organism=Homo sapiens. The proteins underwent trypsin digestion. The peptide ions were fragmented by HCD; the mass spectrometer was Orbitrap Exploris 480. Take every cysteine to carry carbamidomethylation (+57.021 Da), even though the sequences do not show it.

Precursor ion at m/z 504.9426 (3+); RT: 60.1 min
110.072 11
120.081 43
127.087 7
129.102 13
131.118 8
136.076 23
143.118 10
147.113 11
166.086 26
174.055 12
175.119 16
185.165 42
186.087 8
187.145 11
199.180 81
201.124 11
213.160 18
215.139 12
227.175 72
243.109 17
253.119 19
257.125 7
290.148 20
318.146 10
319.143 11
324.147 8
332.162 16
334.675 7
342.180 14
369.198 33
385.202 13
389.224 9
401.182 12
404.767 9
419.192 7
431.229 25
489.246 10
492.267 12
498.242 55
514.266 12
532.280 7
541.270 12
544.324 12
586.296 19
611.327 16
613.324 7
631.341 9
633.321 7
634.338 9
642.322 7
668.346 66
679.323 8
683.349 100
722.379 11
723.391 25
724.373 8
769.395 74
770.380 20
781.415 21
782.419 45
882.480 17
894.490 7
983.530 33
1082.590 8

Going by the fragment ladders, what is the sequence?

At charge 3+, a precursor m/z of 504.9426 gives a neutral mass of 1511.806 Da.

From a start of water plus a proton (19.018), the y ions read from the C-terminal end:
y1 175.119: +156.101 = R
y3 369.198: +194.079 = a gap, perhaps G + H
y4 498.242: +129.044 = E
y5 611.327: +113.085 = L/I
y6 668.346: +57.019 = G
y7 769.395: +101.049 = T
y8 882.480: +113.085 = L/I
y9 983.530: +101.050 = T
y10 1082.590: +99.060 = V
Subtract the last y ion from the whole peptide (MH+): 430.22 = an unassigned stretch

Reading the b ions from the N-terminus, with a proton (1.007) as the start:
b2 213.160: +212.153 = a gap, perhaps L/I + V
b 431.229: +218.069 = a gap, perhaps A + M(+15.99), or M + S
b 631.341: +200.112 = a gap, perhaps L/I + S, or T + V

That gives {212.153}{218.069}VTLTGLE{194.079}R; these steps do not settle the rest. Read L as L or I.

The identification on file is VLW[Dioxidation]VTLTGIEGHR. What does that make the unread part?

212.153: VL, 212.152 by calculation
218.069: W[Dioxidation], 218.069 by calculation
194.079: GH, 194.080 by calculation
Peptide mass: 1511.810 Da (calculated).

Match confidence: strong
Peaks accounted for: 769.395 [y(7)], 668.346 [y(6)], 498.242 [y(4)], 185.165 [a(2)], 983.530 [y(9)], 369.198 [y(3)], 431.229 [b(3)], 213.160 [b(2)], 882.480 [y(8)], 175.119 [y(1)], 611.327 [y(5)], 385.202 [y(7) 2+], 492.267 [y(9) 2+], 401.182 [internal-W[Dioxidation]VT-H2O], 110.072 [imm. H], 631.341 [b(5)], 1082.590 [y(10)], 334.675 [y(6) 2+], 642.322 [y(11)-NH3 2+], 532.280 [internal-LW[Dioxidation]VT], 419.192 [internal-W[Dioxidation]VT]